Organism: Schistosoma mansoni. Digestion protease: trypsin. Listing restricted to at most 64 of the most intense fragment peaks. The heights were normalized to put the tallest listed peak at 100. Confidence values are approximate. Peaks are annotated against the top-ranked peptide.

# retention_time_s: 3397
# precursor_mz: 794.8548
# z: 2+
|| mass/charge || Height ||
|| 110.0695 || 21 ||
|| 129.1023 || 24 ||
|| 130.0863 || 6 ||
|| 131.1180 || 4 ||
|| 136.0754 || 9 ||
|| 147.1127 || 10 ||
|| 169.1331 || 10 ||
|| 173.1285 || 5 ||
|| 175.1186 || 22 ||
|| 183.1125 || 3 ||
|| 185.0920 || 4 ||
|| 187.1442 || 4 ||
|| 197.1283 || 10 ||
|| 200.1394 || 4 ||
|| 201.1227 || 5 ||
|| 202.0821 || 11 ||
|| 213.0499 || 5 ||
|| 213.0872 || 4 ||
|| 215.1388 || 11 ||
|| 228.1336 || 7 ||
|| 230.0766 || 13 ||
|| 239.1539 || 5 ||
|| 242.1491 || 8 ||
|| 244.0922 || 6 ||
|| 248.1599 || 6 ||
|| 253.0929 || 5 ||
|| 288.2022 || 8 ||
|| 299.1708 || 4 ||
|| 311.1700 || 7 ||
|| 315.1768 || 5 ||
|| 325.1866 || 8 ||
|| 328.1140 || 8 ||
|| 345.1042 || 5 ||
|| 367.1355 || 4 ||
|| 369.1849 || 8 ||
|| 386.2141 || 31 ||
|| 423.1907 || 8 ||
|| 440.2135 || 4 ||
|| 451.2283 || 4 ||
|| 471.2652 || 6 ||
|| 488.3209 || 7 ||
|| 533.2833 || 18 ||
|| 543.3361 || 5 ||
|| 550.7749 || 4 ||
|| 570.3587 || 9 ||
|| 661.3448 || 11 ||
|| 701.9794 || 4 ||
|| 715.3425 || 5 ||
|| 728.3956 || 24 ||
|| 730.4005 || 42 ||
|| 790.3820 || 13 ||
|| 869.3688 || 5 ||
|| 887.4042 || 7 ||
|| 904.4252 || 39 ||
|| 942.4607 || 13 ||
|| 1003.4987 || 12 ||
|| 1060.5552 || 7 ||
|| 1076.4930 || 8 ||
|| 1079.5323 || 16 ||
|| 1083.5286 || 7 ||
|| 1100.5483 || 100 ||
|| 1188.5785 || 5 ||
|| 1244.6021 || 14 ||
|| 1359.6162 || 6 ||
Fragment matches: 175.1186 y1 +R, 386.2141 y3 +PN, 533.2833 y4 +F, 661.3448 y5 +Q, 790.3820 y6 +E, 904.4252 y7 +N, 1003.4987 y8 +V, 1100.5483 y9 +P, 550.7749 y9²⁺, 1244.6021 y11 +GS, 1359.6162 y12 +D, 230.0766 b2 +ND, 345.1042 b3 +D, 369.1849 y3-NH3, 887.4042 y7-NH3, 1083.5286 y9-NH3, 213.0499 b2-NH3, 202.0821 a2, 169.1331 internal PV-CO, 185.0920 internal SP, 197.1283 internal PV, 244.0922 internal NE, 311.1700 internal PVN, 440.2135 internal PVNE, 715.3425 internal PVNEQF
Possible identities:
#1 NDDGSPVNEQFPNR	firm, 99%
Chemical formula: C65H97N21O26
Monoisotopic mass: 1587.6914 Da
Precursor error: +2.3 ppm
Intensity explained: 52%
Bonds covered: 10 of 13
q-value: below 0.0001
Source protein: Putative signal recognition particle 19 kD protein (G4VIQ2)
Position in protein: 94-107
Protein's organism: Schistosoma mansoni
Neutral mass: 1587.695 Da